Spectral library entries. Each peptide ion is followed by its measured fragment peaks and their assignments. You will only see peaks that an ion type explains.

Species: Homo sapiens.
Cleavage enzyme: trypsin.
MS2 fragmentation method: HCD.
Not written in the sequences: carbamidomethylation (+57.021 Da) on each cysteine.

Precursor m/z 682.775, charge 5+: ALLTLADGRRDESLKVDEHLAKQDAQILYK
(129.102, 61) [y1-H2O]; (130.086, 25) [y1-NH3]; (136.075, 31) [Y immonium]; (147.113, 38) [y1]; (157.133, 100) [a2]; (185.128, 35) [b2];
(187.144, 13) [internal-LT-CO]; (215.138, 16) [internal-LT]; (310.176, 53) [y2]; (423.258, 20) [y3]; (519.618, 15) [y13 3+]; (536.343, 19) [y4];
(664.405, 11) [y5]; (679.369, 10) [parent-NH3 5+]; (679.569, 10) [parent-NH3 5+ iso1]; (679.770, 16) [parent-NH3 5+ iso2]; (707.372, 26) [b19 3+]; (714.405, 11) [y12 2+];
(735.441, 13) [y6]; (745.069, 24) [b20 3+]; (768.748, 18) [b21 3+]; (778.913, 26) [y13 2+]; (820.463, 13) [b15 2+]; (850.469, 21) [y7];
(927.506, 37) [b17 2+]; (958.844, 11) [b26 3+]; (959.175, 27) [b26 3+ iso1]; (978.522, 23) [y8]; (992.031, 11) [b18 2+]; (1060.563, 12) [b19 2+];
(1106.623, 11) [y9]
Confidence in the match: very strong, 99%

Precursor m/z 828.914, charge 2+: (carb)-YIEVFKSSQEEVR
(120.081, 14) [F immonium]; (136.076, 38) [Y immonium]; (175.119, 32) [y1]; (179.081, 20) [a1]; (207.076, 47) [b1]; (243.134, 21) [internal-IE];
(274.187, 18) [y2]; (292.166, 12) [a2]; (320.161, 34) [b2]; (449.202, 54) [b3]; (604.817, 14) [y10 2+]; (834.398, 58) [y7];
(962.487, 67) [y8]; (1109.556, 100) [y9]; (1208.618, 44) [y10]; (1337.669, 44) [y11]
Confidence in the match: very strong, 99%

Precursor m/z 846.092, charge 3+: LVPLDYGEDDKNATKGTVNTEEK
(129.104, 9) [y1-H2O]; (136.077, 6) [Y immonium]; (147.113, 2) [y1]; (183.151, 29) [internal-PL-CO]; (185.166, 37) [a2]; (211.146, 14) [internal-PL];
(213.161, 13) [b2]; (258.146, 4) [y2-H2O]; (276.157, 6) [y2]; (326.174, 23) [internal-PLD]; (489.237, 5) [internal-PLDY]; (503.266, 2) [y9 2+];
(620.290, 4) [y5]; (675.304, 2) [internal-PLDYGE]; (710.379, 4) [y13 2+]; (710.878, 6) [y13 2+ iso1]; (719.363, 1) [y6]; (743.017, 2) [y20 3+];
(767.890, 5) [y14 2+]; (775.374, 100) [y21 3+]; (820.409, 2) [y7]; (825.400, 2) [y15 2+]; (877.430, 11) [y8]; (889.928, 1) [y16 2+];
(918.439, 15) [y17 2+]; (999.971, 13) [y18 2+]; (1000.470, 24) [y18 2+ iso1]; (1048.971, 5) [y19-NH3 2+]; (1057.493, 26) [y19 2+]; (1106.573, 3) [y10];
(1114.031, 9) [y20 2+]; (1153.548, 2) [y21-H2O 2+]; (1154.038, 6) [y21-NH3 2+]; (1162.557, 39) [y21 2+]; (1177.604, 2) [y11]; (1291.640, 2) [y12]
Confidence in the match: very strong, 99%

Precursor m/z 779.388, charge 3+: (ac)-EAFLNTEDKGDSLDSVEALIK
(102.055, 17) [E immonium]; (120.081, 100) [F immonium]; (129.102, 17) [y1-H2O]; (130.086, 13) [y1-NH3]; (144.065, 10) [a1]; (147.112, 24) [y1];
(159.113, 3) [internal-SV-CO]; (172.060, 41) [b1]; (173.092, 3) [internal-EA-CO]; (187.108, 4) [internal-SV]; (191.117, 17) [internal-AF-CO]; (201.087, 5) [internal-EA];
(216.097, 5) [internal-NT]; (219.112, 12) [internal-AF]; (243.097, 62) [b2]; (260.196, 14) [y2]; (301.152, 3) [internal-DKG]; (314.169, 3) [internal-EAL];
(362.170, 13) [a3]; (373.279, 5) [y3]; (390.164, 26) [b3]; (413.239, 26) [internal-VEAL]; (444.316, 10) [y4]; (573.359, 9) [y5];
(672.427, 4) [y6]; (759.457, 11) [y7]; (873.394, 3) [b16-H2O 2+]; (917.460, 5) [y17 2+]; (964.986, 3) [y18-H2O 2+]; (1246.649, 5) [y12]
Confidence in the match: very strong, 99%